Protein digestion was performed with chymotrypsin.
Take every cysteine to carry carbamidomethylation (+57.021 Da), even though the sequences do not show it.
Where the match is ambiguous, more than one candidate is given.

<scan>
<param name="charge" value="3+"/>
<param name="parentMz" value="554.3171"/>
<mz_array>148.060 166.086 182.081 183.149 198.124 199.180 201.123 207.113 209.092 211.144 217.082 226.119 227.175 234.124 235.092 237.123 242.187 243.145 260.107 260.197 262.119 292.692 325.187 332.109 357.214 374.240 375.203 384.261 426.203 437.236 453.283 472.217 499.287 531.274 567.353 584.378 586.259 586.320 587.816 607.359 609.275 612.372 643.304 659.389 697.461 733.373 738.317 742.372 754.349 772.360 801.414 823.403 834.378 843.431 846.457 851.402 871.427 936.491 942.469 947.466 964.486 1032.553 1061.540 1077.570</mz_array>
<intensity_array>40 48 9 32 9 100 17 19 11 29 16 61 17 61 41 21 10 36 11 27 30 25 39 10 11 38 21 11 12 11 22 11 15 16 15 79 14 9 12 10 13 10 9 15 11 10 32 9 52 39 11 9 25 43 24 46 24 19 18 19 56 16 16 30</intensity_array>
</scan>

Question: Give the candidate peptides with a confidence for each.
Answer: LIKDHNNELPINKL (0.99)

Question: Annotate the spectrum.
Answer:
- 260.197: y2+
- 374.240: y3+
- 584.378: y5+
- 292.692: y5++
- 697.461: y6+
- 227.175: b2+
- 607.359: b5+
- 964.486: b8+
- 1077.570: b9+
- 587.816: b10++
- 242.187: y2-H2O+
- 357.214: y3-NH3+
- 567.353: y5-NH3+
- 947.466: b8-NH3+
- 199.180: a2+
- 936.491: a8+
- 325.187: int(PIN)
- 453.283: int(PINK)

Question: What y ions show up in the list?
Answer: y2, y3, y5 and y6.

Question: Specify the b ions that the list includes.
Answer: b2, b5, b8, b9 and b10.